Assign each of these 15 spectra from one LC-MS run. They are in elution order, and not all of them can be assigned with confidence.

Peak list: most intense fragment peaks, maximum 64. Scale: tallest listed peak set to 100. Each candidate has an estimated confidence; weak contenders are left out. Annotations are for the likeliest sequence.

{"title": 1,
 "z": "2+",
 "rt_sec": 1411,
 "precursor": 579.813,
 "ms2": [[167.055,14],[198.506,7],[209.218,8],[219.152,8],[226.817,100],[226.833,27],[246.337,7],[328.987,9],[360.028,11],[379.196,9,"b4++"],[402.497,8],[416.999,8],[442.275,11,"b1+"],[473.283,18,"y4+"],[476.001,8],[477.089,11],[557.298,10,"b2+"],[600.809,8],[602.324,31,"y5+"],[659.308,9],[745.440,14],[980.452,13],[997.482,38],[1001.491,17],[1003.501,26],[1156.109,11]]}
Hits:
  [TMTpro]-HDEALNR 95%

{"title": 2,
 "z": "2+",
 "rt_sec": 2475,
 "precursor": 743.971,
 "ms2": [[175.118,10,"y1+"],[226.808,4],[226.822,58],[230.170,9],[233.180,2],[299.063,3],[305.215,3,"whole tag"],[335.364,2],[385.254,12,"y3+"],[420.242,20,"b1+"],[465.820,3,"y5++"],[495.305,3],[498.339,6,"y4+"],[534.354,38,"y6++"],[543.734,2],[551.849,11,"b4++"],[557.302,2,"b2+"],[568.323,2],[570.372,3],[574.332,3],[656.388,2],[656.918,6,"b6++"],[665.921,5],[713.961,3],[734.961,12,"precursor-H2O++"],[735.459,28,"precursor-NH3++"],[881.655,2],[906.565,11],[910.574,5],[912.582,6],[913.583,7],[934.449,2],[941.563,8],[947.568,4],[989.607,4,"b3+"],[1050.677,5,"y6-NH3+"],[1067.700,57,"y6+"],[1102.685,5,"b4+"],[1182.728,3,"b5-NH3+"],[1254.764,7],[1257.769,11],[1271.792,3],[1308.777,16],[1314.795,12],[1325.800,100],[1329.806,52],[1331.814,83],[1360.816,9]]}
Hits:
  [TMTpro]-DHK[TMTpro]LPIR 95%

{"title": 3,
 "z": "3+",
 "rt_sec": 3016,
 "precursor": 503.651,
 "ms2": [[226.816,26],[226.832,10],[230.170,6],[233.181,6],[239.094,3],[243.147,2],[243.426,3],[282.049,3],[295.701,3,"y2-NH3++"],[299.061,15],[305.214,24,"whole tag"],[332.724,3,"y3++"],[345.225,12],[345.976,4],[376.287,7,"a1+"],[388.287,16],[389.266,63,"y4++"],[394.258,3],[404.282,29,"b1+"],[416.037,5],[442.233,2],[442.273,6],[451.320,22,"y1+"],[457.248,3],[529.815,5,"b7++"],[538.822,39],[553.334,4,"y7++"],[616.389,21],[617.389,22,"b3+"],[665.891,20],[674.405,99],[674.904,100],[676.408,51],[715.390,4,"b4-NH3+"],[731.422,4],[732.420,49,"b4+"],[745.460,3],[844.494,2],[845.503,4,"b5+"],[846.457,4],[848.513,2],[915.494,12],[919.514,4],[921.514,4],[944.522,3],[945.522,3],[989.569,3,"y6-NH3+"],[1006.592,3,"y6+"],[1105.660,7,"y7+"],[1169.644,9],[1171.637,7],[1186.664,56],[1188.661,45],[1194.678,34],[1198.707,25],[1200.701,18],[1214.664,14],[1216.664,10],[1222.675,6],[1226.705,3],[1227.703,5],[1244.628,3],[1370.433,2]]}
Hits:
  [TMTpro]-VVNDLGRK[TMTpro] 99%

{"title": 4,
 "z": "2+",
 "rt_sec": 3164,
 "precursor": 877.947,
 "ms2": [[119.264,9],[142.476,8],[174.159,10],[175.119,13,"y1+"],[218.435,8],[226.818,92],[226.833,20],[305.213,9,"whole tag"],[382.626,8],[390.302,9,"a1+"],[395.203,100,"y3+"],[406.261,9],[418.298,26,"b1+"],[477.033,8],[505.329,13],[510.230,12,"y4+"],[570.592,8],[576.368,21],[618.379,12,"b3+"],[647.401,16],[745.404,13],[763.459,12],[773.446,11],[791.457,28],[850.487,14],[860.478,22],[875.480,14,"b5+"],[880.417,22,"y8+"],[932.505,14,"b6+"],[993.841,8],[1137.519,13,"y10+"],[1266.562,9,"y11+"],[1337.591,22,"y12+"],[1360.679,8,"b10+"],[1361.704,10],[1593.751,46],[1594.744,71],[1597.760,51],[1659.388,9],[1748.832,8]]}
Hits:
  [TMTpro]-IAEQEGIAEDGYR 99%

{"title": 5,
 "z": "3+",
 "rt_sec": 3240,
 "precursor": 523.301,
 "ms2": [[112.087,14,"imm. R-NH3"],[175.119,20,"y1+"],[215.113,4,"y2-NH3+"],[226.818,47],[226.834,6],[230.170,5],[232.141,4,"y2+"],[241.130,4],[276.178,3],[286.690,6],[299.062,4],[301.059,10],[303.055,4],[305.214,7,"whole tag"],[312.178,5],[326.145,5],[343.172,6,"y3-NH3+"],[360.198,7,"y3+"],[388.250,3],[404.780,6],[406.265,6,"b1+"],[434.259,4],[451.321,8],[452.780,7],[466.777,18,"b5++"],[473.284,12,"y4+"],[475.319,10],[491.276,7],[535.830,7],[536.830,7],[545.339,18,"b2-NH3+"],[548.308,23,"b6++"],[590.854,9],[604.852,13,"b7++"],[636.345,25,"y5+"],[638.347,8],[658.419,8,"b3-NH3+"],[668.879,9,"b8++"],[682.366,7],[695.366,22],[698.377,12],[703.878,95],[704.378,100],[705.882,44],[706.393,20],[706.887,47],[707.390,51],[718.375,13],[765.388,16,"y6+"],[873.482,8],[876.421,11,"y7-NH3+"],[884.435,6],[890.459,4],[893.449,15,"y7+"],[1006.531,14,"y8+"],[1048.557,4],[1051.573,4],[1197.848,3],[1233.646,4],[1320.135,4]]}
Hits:
  [TMTpro]-TRLQEYLQGR 99%

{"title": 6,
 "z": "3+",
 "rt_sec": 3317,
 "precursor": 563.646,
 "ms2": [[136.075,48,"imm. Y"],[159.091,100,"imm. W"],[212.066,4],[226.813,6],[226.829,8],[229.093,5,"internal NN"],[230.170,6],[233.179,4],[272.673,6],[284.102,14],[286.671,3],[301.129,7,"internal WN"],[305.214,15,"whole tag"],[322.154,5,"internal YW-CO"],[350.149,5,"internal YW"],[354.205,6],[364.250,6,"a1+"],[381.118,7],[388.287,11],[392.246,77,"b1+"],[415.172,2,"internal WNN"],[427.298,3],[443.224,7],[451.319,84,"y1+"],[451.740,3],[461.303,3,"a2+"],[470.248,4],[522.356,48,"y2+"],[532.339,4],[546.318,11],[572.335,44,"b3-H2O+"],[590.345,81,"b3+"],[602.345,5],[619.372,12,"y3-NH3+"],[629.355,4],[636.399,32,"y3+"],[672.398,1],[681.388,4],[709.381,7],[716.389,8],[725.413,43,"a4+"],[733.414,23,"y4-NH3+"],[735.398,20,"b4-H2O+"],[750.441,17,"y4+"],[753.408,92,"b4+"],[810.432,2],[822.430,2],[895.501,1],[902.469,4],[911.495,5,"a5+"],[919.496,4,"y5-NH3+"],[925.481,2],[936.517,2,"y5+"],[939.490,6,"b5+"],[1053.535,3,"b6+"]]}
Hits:
  [TMTpro]-SPTYWNNAK[TMTpro] 99%

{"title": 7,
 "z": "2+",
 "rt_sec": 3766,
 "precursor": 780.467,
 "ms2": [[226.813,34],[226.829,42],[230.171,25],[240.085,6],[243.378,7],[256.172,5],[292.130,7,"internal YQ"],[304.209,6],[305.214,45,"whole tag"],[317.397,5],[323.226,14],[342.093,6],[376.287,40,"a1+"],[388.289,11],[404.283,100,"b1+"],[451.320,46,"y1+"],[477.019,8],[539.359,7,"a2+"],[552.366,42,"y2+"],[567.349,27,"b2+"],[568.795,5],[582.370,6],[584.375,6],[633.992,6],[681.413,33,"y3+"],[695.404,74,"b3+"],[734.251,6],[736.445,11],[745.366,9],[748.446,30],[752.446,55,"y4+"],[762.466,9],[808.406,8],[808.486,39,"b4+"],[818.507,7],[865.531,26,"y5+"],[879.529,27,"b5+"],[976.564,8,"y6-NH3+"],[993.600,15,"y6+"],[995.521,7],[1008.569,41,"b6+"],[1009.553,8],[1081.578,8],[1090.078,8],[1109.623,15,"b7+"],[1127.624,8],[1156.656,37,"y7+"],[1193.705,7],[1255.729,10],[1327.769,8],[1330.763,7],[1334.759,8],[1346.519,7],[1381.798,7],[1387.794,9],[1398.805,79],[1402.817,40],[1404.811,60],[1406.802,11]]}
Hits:
  [TMTpro]-VYQLAETK[TMTpro] 99%

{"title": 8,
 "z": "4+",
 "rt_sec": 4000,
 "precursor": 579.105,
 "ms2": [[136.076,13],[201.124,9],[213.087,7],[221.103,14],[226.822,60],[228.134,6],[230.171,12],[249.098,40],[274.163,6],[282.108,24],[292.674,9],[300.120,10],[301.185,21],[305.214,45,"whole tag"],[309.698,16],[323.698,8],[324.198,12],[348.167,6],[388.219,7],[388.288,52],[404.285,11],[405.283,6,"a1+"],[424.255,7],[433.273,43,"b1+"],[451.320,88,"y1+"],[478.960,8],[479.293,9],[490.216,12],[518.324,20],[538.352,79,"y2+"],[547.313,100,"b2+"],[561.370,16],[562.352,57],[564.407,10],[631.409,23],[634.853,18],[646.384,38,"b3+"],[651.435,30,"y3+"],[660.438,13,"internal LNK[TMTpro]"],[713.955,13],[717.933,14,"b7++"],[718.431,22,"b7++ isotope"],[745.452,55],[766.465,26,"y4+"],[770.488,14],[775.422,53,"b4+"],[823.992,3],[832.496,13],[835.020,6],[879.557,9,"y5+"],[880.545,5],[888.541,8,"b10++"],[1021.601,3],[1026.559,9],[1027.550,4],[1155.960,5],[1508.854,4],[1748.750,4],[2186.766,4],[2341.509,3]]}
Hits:
  [TMTpro]-QNVELNK[TMTpro]LDLSK[TMTpro] 99%

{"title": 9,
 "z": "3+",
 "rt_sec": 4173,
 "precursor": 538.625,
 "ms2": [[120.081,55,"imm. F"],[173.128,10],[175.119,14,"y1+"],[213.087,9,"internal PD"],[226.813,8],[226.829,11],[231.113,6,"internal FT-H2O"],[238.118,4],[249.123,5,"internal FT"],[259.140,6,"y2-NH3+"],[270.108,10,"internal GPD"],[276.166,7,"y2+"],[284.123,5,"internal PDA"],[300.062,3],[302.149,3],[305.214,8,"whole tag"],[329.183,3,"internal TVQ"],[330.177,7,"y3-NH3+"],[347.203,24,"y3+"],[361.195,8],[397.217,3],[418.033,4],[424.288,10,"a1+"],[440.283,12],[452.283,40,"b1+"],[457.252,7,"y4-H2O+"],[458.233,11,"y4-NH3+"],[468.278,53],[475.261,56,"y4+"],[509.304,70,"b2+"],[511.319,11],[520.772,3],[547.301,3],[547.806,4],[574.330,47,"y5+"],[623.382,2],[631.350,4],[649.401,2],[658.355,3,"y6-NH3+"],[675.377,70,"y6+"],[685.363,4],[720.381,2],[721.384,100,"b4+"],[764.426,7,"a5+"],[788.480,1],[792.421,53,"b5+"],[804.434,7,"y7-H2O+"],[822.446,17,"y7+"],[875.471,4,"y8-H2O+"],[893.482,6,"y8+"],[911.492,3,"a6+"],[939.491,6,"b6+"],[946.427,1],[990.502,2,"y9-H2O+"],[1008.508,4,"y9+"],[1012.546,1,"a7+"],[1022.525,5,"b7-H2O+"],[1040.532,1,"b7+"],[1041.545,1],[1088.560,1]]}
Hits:
  [TMTpro]-FGPDAFTVQATR 99%

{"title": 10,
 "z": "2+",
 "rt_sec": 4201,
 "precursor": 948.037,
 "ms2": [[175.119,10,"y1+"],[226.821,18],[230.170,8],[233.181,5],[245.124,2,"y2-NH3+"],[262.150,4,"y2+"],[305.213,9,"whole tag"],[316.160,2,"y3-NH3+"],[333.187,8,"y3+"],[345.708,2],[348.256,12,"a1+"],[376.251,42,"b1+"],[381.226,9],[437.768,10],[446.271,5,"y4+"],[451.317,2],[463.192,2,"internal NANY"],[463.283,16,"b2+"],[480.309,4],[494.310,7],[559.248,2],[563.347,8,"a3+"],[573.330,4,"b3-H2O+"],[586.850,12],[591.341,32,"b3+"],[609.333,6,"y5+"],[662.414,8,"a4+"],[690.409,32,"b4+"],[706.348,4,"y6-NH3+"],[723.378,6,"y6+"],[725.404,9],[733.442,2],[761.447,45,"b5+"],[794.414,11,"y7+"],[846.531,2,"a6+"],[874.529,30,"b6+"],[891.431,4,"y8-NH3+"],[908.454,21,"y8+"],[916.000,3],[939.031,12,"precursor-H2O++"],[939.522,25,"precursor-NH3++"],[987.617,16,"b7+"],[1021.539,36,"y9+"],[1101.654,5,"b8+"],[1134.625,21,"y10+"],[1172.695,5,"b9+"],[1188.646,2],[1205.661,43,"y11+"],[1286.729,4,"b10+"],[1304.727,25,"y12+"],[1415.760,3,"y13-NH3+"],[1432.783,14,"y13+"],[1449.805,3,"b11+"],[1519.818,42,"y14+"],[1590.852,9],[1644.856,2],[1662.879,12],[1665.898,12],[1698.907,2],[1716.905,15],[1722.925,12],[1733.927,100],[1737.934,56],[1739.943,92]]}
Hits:
  [TMTpro]-ASQVAILNANYIASR 99%

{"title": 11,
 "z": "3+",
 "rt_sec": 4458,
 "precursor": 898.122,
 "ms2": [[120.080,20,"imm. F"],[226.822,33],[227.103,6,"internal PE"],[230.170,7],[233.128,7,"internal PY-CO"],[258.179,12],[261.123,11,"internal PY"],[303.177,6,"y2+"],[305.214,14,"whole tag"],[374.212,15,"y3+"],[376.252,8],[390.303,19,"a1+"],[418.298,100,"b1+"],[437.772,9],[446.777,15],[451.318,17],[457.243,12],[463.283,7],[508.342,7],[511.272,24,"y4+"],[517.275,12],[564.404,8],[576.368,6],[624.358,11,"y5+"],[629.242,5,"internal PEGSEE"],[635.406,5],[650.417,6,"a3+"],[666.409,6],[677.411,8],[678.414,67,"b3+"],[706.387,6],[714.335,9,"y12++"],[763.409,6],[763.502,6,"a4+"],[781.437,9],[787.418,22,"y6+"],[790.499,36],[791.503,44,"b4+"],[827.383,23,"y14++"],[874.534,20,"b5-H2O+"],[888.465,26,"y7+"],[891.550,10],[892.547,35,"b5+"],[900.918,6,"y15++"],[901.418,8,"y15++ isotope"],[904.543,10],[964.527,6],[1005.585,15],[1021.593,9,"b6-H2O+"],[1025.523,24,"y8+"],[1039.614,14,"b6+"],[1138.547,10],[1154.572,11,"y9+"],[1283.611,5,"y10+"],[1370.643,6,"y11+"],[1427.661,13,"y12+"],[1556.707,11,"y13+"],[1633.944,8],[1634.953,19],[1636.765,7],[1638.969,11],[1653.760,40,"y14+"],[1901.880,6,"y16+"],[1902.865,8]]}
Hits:
  [TMTpro]-LPYITFPEGSEEHTYLHAQR 90%

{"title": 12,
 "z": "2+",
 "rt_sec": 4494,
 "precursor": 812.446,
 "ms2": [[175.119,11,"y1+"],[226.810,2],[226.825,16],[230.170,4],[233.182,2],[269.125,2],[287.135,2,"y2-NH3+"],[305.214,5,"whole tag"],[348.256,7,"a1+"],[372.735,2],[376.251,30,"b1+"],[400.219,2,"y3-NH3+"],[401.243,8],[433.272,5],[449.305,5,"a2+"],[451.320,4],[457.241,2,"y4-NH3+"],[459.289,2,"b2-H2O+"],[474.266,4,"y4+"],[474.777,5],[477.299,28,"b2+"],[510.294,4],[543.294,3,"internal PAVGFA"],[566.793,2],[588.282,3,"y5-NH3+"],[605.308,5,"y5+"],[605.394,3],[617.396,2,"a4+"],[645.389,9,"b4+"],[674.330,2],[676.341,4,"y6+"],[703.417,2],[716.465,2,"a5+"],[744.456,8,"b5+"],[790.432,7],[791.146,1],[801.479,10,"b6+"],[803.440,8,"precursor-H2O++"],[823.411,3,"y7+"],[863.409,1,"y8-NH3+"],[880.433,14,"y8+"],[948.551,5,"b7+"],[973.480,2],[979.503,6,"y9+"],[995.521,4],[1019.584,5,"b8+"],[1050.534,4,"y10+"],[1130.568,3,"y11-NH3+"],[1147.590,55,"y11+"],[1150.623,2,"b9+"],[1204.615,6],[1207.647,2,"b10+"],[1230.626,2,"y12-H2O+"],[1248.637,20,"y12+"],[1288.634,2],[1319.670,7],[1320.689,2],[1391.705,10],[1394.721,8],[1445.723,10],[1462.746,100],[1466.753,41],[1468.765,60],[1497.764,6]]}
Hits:
  [TMTpro]-ATPAVGFAMGLER 99%

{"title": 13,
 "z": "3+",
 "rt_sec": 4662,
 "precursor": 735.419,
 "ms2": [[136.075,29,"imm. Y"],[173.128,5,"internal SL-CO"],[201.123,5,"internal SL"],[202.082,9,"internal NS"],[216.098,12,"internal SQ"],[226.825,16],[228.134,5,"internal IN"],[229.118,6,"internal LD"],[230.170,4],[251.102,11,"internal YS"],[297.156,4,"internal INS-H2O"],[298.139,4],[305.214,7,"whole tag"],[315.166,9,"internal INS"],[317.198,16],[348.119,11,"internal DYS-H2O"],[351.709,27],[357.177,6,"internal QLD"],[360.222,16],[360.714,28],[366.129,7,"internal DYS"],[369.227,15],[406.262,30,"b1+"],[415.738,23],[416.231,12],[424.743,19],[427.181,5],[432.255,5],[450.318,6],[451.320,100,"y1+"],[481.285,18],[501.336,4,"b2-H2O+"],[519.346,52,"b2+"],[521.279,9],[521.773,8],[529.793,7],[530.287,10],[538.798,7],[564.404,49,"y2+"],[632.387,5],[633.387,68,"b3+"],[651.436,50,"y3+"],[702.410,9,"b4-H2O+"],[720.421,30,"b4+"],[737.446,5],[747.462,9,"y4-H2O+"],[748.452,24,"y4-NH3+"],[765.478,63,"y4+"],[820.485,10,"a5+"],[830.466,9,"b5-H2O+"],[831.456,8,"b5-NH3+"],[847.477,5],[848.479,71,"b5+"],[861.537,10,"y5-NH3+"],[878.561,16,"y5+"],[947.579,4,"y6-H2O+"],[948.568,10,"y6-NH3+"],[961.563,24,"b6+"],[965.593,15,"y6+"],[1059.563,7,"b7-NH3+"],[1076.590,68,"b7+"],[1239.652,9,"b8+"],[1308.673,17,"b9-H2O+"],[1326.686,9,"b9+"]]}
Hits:
  [TMTpro]-TINSQLDYSLNSLK[TMTpro] 99%

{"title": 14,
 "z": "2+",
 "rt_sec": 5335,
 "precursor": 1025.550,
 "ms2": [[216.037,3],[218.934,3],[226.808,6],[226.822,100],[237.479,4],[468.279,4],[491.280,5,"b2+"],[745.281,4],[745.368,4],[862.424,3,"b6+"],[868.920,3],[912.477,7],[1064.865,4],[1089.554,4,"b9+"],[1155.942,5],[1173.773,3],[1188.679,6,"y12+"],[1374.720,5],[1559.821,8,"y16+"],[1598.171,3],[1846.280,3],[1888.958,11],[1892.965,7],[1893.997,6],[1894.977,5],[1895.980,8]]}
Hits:
  [TMTpro]-ADNAGEGGILTLMSLAGR 60%

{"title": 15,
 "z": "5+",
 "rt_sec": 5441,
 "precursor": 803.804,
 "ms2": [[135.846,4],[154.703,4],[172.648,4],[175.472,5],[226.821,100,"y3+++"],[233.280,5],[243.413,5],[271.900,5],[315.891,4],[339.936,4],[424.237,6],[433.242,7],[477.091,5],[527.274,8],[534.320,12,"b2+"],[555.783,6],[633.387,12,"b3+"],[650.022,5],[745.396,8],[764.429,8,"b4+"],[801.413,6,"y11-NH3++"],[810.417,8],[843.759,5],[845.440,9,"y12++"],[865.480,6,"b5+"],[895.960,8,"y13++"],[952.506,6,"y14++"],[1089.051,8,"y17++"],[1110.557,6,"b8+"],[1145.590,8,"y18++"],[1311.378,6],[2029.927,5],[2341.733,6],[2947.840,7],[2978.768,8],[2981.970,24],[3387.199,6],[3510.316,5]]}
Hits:
  [TMTpro]-TQVMTMGGMVEQQLSDAITAMHNQDSDLAK[TMTpro]R 90%

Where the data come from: The peptides result from digestion with trypsin. The instrument used was Orbitrap Fusion Lumos.